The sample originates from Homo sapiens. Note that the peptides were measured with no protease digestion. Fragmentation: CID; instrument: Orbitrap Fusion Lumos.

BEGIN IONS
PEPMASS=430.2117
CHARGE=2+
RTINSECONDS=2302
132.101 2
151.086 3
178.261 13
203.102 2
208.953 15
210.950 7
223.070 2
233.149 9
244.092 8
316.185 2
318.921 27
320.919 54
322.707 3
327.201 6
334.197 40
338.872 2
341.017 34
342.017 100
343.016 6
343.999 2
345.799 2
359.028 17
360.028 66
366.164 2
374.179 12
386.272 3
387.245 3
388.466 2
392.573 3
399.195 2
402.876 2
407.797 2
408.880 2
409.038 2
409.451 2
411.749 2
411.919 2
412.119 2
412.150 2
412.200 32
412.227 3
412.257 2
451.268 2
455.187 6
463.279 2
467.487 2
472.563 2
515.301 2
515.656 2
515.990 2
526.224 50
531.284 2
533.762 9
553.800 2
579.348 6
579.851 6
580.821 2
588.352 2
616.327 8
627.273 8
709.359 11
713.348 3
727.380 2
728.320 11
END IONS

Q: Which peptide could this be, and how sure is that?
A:
#1 GADPNATTL (99%)

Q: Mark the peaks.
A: 132.101 y1 | 233.149 y2 | 244.092 b3 | 316.185 y3-H2O | 334.197 y3 | 455.187 b5 | 526.224 b6 | 616.327 y6 | 627.273 b7 | 713.348 y7-H2O | 728.320 b8

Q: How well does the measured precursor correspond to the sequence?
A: Taking 430.2114 as the calculated m/z, the error equals +0.6 ppm.

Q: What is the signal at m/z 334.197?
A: m/z 334.197 = y3; the last 3 residues (TTL), charge 1+.